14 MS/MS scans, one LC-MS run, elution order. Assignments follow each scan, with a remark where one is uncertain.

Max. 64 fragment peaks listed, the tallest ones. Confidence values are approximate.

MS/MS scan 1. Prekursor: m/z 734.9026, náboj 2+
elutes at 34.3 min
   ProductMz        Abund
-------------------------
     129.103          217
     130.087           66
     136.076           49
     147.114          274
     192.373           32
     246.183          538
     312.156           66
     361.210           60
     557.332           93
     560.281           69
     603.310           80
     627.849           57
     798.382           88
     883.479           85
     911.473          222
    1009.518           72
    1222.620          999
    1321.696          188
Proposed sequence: VNEQGNRIPVDVK via the M+1 peak
Estimated probability: 99%
Interpreted peaks: 1222.620 b11; 246.183 y2; 147.114 y1; 911.473 b8; 129.103 y1-H2O; 1321.696 b12; 557.332 y5; 798.382 b7; 883.479 a8; 312.156 int PVD; 130.087 y1-NH3; 361.210 y3; 627.849 y11^2

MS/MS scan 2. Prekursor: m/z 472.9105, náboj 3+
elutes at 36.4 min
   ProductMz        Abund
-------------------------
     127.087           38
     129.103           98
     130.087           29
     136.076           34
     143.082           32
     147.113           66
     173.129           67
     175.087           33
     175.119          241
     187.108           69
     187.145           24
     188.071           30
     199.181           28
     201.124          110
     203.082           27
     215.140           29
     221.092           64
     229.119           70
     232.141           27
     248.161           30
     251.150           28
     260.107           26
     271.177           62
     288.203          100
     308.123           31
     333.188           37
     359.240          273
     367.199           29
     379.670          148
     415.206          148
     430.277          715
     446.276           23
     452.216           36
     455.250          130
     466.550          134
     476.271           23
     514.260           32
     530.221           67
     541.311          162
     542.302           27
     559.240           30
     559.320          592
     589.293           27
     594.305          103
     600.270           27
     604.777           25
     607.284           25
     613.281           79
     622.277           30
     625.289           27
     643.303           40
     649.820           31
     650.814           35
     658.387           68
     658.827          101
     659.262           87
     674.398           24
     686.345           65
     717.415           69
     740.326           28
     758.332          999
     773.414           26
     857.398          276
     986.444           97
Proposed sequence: VEREEDVEAAIR via the M+1 peak
Estimated probability: 99%
Interpreted peaks: 758.332 b6; 430.277 y4; 559.320 y5; 857.398 b7; 359.240 y3; 175.119 y1; 541.311 y5-H2O; 379.670 b6^2; 201.124 a2; 594.305 y10^2; 658.827 y11^2; 288.203 y2; 986.444 b8; 229.119 b2; 658.387 y6; 530.221 int REED; 271.177 y2-NH3; 643.303 b5; 514.260 b4; 143.082 int AA; 649.820 y11-H2O^2; 740.326 b6-H2O; 625.289 b5-H2O; 773.414 y7

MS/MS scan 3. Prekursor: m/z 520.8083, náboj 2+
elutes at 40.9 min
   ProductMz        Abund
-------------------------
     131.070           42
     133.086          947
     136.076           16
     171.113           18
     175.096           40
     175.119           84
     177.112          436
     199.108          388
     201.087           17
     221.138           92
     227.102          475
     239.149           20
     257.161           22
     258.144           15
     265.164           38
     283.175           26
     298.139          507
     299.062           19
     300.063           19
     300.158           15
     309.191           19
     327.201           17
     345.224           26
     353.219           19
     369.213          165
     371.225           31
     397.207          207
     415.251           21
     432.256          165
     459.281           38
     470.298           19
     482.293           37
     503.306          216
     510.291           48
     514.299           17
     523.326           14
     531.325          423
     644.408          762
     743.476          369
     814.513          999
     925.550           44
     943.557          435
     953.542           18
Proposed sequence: PEAVIVSAVR
Estimated probability: 98%
Interpreted peaks: 814.513 y8; 644.408 y6; 298.139 b3; 227.102 b2; 943.557 y9; 531.325 y5; 199.108 a2; 743.476 y7; 397.207 b4; 432.256 y4; 369.213 a4; 175.119 y1; 510.291 b5; 925.550 y9-H2O; 482.293 a5; 345.224 y3; 257.161 y2-NH3; 171.113 int AV; 201.087 int EA; 514.299 y5-NH3; 300.158 int EAV; 258.144 int VSA

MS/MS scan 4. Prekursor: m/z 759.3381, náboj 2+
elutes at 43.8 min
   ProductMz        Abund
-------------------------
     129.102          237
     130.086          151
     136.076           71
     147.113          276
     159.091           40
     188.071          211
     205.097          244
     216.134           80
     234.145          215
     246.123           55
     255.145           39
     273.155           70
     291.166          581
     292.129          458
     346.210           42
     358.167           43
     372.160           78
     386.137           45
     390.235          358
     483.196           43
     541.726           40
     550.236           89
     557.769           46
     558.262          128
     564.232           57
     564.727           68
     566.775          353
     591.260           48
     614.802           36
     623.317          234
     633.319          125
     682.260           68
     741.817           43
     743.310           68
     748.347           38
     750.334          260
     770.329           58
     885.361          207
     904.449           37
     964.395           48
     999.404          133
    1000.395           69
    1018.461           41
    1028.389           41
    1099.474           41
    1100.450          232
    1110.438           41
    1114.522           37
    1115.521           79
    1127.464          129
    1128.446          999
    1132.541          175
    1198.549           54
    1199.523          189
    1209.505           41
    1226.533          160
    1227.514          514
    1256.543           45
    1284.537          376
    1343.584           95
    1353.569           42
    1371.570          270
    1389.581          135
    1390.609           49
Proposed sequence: C[Pyro-carbamidomethyl]ELPMRDNEVGSK
Estimated probability: 75%
Interpreted peaks: 1128.446 b9; 291.166 y3; 1227.514 b10; 1284.537 b11; 390.235 y4; 566.775 y10^2; 147.113 y1; 1371.570 b12; 750.334 precursor-H2O^2; 129.102 y1-H2O; 623.317 y11^2; 1100.450 a9; 234.145 y2; 885.361 b7; 1199.523 a10; 1132.541 y10; 130.086 y1-NH3; 999.404 b8; 558.262 y10-NH3^2; 633.319 y6; 216.134 y2-H2O; 1115.521 y10-NH3; 273.155 y3-H2O; 564.727 b9^2; 743.310 int PMRDNE; 770.329 b6; 557.769 y10-H2O^2; 386.137 b3; 1256.543 a11; 1353.569 b12-H2O; 1110.438 b9-H2O; 1209.505 b10-H2O; 1018.461 y9-NH3; 748.347 y7; 904.449 y8; 1114.522 y10-H2O; 614.802 y11-NH3^2

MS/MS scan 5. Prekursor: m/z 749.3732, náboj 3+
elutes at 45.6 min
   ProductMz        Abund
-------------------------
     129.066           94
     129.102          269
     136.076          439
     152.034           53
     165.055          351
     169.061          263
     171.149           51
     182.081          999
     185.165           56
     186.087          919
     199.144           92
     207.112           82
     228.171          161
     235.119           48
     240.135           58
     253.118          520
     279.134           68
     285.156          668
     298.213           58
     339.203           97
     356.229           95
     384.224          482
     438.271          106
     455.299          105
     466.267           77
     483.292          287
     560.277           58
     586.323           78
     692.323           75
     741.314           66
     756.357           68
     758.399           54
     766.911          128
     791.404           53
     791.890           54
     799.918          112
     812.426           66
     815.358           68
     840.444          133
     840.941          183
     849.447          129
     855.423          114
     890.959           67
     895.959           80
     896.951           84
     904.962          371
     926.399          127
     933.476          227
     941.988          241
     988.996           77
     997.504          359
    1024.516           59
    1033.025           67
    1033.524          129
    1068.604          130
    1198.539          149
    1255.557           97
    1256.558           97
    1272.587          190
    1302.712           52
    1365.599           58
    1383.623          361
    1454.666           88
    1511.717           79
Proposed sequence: GQVVVKPGTTTPHTEFEGQAY
Estimated probability: 99%
Interpreted peaks: 182.081 y1; 186.087 b2; 285.156 b3; 253.118 y2; 384.224 b4; 136.076 imm. Y; 904.962 b17^2; 997.504 b19^2; 483.292 b5; 169.061 b2-NH3; 933.476 b18^2; 840.941 b16^2 M+1; 228.171 int VK; 840.444 b16^2; 1068.604 b11; 1033.524 b20^2 M+1; 766.911 b15^2; 455.299 a5; 356.229 a4; 199.144 int VV; 895.959 b17-H2O^2; 466.267 b5-NH3; 988.996 b19-NH3^2; 1033.025 b20^2; 1024.516 b20-NH3^2; 298.213 int VVV; 758.399 b15-NH3^2; 1302.712 b13; 171.149 int VV-CO; 235.119 int PH

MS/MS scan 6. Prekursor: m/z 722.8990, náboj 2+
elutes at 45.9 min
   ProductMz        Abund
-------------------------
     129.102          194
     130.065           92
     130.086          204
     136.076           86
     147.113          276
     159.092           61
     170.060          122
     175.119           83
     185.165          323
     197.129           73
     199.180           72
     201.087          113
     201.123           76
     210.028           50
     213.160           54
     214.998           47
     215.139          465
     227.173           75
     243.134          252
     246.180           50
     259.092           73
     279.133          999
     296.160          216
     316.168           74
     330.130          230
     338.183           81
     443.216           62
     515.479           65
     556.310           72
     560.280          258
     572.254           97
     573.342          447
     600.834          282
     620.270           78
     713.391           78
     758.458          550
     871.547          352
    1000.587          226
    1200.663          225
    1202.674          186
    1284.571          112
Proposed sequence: EIAEEIGKPVMVK via the M+2 peak
Estimated probability: 90%
Interpreted peaks: 758.458 y7; 215.139 a2; 573.342 y5; 871.547 y8; 600.834 y11^2; 147.113 y1; 243.134 b2; 330.130 int AEE; 1000.587 y9; 1200.663 y11; 296.160 b3-H2O; 130.086 y1-NH3; 129.102 y1-H2O; 201.087 int AE; 572.254 b5; 713.391 precursor-NH3^2; 197.129 int PV; 259.092 int EE; 556.310 y5-NH3; 443.216 b4; 246.180 y2

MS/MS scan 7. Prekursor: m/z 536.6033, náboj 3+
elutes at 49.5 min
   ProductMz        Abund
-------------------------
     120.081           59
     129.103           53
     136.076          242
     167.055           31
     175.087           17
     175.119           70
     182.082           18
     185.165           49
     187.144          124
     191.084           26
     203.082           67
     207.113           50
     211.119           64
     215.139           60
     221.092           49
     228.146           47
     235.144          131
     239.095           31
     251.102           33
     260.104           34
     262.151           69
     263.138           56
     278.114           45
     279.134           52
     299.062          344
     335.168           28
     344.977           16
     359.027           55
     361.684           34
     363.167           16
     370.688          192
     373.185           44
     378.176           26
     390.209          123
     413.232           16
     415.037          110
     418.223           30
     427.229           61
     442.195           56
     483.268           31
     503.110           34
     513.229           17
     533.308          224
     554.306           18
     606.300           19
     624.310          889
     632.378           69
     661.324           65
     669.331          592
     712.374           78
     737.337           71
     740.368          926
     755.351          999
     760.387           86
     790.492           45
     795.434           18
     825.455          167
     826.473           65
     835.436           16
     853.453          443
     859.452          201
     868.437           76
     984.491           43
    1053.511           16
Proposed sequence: ARPGTADAIMSFQSR
Estimated probability: 99%
Interpreted peaks: 755.351 y6; 740.368 b8; 624.310 y5; 669.331 b7; 853.453 b9; 370.688 b8^2; 825.455 a9; 390.209 y3; 712.374 a8; 868.437 y7; 737.337 y6-H2O; 175.119 y1; 262.151 y2; 211.119 b2-NH3; 427.229 b9^2; 120.081 imm. F; 442.195 int PGTAD; 228.146 b2; 373.185 y3-NH3; 984.491 b10; 361.684 b8-H2O^2; 483.268 b5; 418.223 b9-H2O^2; 335.168 b7^2; 378.176 y6^2; 606.300 y5-H2O; 554.306 b6; 513.229 int PGTADA; 363.167 int SFQ; 1053.511 b11-H2O; 835.436 b9-H2O

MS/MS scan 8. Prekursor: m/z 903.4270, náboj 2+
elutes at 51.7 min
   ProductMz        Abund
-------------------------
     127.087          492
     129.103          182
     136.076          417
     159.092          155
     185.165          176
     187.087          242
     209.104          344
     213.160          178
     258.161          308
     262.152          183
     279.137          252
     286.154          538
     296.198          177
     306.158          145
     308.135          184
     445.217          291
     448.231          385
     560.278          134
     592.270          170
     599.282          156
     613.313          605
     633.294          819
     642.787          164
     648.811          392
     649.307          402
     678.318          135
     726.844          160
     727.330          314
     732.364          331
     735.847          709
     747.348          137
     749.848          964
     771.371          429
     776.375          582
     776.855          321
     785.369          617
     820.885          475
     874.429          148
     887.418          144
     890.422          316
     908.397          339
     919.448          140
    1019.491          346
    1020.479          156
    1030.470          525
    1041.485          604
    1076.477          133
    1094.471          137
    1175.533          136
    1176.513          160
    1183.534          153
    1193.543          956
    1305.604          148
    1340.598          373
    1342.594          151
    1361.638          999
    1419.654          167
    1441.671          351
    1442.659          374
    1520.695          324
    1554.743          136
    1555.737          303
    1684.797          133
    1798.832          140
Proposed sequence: VWTNTYHQYPAHAAF
Estimated probability: 99%
Interpreted peaks: 1361.638 b11; 749.848 b12^2; 1193.543 b9; 785.369 b13^2; 613.313 y6; 1041.485 y9; 776.375 y7; 286.154 b2; 1030.470 b8; 820.885 b14^2; 136.076 imm. Y; 448.231 int PAHAA; 209.104 int AH; 1520.695 y13; 776.855 b13-NH3^2; 258.161 a2; 445.217 y4; 1419.654 y12; 1176.513 b9-NH3; 159.092 imm. W; 1305.604 y11; 306.158 int PAH; 887.418 y8-NH3; 747.348 b6-H2O; 1175.533 b9-H2O

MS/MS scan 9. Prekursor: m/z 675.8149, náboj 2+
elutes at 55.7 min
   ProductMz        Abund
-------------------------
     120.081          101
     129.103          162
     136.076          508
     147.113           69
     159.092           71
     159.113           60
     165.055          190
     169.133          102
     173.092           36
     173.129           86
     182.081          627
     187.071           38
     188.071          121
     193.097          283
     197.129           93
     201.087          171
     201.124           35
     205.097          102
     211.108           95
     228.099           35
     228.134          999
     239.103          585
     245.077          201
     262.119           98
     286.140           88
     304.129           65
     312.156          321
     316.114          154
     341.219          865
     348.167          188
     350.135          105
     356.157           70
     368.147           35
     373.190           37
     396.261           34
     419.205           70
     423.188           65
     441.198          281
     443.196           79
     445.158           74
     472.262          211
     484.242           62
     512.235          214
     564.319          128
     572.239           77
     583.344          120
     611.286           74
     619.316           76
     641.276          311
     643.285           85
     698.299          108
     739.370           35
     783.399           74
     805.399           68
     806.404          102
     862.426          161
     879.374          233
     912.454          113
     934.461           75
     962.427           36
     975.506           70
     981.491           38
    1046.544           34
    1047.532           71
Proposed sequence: VQIMPVDEAEGY
Estimated probability: 99%
Interpreted peaks: 228.134 b2; 341.219 b3; 182.081 y1; 239.103 y2; 136.076 imm. Y; 312.156 int PVD; 641.276 int PVDEAE; 441.198 int PVDE; 879.374 y8; 512.235 int PVDEA; 472.262 b4; 245.077 int DE; 201.087 int EA; 316.114 int DEA; 912.454 b8; 350.135 y3-H2O; 169.133 int PV-CO; 211.108 b2-NH3; 197.129 int PV; 443.196 int MPVD; 445.158 int DEAE; 187.071 int EG; 373.190 int QIM; 173.092 int EA-CO; 368.147 y3

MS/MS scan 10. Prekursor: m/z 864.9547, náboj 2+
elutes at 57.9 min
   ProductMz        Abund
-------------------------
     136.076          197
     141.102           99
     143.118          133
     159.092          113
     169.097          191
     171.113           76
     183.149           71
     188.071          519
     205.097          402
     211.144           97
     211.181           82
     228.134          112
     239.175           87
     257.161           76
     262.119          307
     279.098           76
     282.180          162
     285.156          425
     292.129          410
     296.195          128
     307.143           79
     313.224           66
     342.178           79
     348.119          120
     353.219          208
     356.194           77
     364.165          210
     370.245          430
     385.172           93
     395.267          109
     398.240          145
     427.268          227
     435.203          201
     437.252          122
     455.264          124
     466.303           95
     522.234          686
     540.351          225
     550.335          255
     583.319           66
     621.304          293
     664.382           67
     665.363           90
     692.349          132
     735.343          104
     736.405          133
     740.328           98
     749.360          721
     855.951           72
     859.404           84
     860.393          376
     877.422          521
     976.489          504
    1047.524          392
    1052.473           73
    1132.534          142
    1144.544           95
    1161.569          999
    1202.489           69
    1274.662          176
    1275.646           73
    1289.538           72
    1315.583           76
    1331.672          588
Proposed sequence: GIGGLGINAVQGAVSAGC[Carbamidomethyl]K
Estimated probability: 99%
Interpreted peaks: 1161.569 y12; 749.360 y8; 522.234 y5; 1331.672 y14; 877.422 y9; 976.489 y10; 370.245 a5; 285.156 b4; 1047.524 y11; 860.393 y9-NH3; 621.304 y6; 550.335 b7-H2O; 427.268 a6; 364.165 y3; 435.203 y4; 1274.662 y13; 398.240 b5; 736.405 b9-NH3; 143.118 a2; 455.264 b6; 437.252 b6-H2O; 228.134 b3; 1144.544 y12-NH3; 665.363 b8-NH3; 859.404 y9-H2O; 307.143 y2; 356.194 int GINA; 257.161 a4; 171.113 b2; 855.951 precursor-H2O^2; 664.382 b8-H2O

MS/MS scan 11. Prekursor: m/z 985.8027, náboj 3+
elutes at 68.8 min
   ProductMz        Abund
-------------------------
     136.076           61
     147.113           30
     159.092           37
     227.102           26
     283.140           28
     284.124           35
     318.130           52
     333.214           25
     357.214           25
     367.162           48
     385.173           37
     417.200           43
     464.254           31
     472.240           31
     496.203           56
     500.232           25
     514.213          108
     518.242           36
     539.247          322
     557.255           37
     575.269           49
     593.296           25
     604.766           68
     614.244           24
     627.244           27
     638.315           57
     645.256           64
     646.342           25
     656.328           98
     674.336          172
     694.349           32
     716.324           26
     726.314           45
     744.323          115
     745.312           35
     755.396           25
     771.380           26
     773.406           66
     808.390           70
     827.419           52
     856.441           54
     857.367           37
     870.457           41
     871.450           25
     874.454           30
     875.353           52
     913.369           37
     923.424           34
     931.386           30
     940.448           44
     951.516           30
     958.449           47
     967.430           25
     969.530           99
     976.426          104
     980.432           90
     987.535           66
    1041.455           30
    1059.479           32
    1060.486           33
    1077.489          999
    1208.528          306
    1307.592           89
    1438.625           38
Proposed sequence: TTDVTGVVTLPEGTEM[Oxidation]VMPGDNTEMSVK via the M+1 peak
Estimated probability: 65%
Alternatives: TTDVTGVVTLP[Oxidation]EGTEMVMPGDNTEMSVK via the M+1 peak [25%]
The peaks do not settle the modification site.
Interpreted peaks, taking the likeliest candidate: 1077.489 y10; 539.247 y10^2; 1208.528 y11; 674.336 b7; 514.213 int PEGTE; 969.530 b10-H2O; 656.328 b7-H2O; 980.432 y9; 1307.592 y12; 808.390 y7; 604.766 y11^2; 987.535 b10; 773.406 b8; 856.441 b9-H2O; 318.130 b3; 575.269 b6; 417.200 b4; 385.173 int PEGT; 557.255 b6-H2O; 518.242 b5; 284.124 int PEG; 923.424 y8; 1060.486 y10-H2O M+1; 694.349 y6; 1059.479 y10-H2O; 464.254 y4; 147.113 y1; 874.454 b9; 227.102 int PE; 357.214 int VTGV; 593.296 y5; 646.342 a7; 333.214 y3; 500.232 b5-H2O; 755.396 b8-H2O; 614.244 int PGDNTE

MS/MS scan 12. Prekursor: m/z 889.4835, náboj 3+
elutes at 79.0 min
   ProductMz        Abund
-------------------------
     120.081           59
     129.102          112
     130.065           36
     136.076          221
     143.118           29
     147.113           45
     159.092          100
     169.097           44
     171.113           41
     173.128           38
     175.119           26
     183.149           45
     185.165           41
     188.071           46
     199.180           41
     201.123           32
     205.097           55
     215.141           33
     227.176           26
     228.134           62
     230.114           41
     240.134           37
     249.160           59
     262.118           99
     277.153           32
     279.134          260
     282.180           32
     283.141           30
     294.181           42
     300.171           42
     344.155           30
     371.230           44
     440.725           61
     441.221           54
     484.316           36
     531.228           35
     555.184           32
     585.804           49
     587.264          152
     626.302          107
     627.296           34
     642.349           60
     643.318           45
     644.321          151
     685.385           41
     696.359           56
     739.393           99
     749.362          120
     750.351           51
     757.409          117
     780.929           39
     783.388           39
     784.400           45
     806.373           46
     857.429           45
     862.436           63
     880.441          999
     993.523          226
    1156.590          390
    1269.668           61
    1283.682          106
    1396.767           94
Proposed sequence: IKEIIEQDVASGLIYLPSSSLDFK via the M+1 peak
Estimated probability: 90%
Interpreted peaks: 880.441 y8; 1156.590 y10; 993.523 y9; 136.076 imm. Y; 587.264 int PSSSLD; 129.102 y1-H2O; 1283.682 b12; 1396.767 b13; 862.436 y8-H2O; 440.725 y8^2; 1269.668 y11; 642.349 b12^2; 120.081 imm. F; 696.359 y6; 147.113 y1; 371.230 b3; 294.181 y2; 199.180 int II-CO; 171.113 int VA; 783.388 y7; 173.128 int SL-CO; 484.316 b4; 201.123 int SL; 277.153 y2-NH3; 143.118 int VA-CO; 227.176 int II

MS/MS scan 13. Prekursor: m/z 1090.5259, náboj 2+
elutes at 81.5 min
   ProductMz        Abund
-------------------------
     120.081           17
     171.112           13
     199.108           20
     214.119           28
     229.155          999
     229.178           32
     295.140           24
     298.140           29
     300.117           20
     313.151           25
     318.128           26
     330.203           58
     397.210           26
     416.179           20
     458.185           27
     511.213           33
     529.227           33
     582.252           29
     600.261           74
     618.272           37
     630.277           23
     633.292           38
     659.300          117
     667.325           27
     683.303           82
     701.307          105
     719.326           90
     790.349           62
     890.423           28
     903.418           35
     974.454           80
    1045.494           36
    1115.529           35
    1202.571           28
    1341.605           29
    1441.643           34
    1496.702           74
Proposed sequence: TTDASAATPEAVFDMIAASTPL
Estimated probability: 90%
Interpreted peaks: 229.155 y2; 659.300 int PEAVFD; 701.307 b8-H2O; 719.326 b8; 600.261 b7-H2O; 330.203 y3; 618.272 b7; 1115.529 b12; 529.227 b6-H2O; 298.140 int PEA; 458.185 b5-H2O; 397.210 int PEAV; 318.128 b3; 300.117 b3-H2O; 199.108 int TP; 120.081 imm. F; 171.112 int AV

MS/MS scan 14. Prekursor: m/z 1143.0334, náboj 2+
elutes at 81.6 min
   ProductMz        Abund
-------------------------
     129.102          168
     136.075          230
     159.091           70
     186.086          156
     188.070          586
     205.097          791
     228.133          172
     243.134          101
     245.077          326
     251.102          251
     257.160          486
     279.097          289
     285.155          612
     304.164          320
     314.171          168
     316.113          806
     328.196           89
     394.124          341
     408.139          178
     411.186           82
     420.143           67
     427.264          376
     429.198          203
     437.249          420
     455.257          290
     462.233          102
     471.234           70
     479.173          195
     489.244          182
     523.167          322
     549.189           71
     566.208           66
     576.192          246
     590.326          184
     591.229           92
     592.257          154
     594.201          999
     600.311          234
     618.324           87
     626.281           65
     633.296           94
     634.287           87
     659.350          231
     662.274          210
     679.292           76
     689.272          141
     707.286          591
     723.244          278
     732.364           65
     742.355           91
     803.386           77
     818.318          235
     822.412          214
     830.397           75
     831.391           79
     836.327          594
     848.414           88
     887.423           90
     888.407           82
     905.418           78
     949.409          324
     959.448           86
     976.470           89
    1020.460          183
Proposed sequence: DYDEAIEIANDTLYGLGAGVW
Estimated probability: 99%
Interpreted peaks: 594.201 b5; 316.113 int DEA; 205.097 y1; 285.155 int GAGV; 836.327 b7; 707.286 b6; 394.124 b3; 245.077 int DE; 949.409 b8; 523.167 b4; 304.164 y2; 279.097 b2; 251.102 a2; 576.192 b5-H2O; 818.318 b7-H2O; 659.350 y7; 136.075 imm. Y; 822.412 y8; 429.198 int DEAI; 479.173 int YDEA; 489.244 y5; 408.139 int YDE; 228.133 int GLG; 314.171 int EAI; 186.086 int AN; 689.272 b6-H2O; 243.134 int IE; 679.292 a6; 159.091 imm. W; 566.208 a5

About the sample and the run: The protease used was trypsin. MS instrument: Q Exactive | fragmentation: HCD.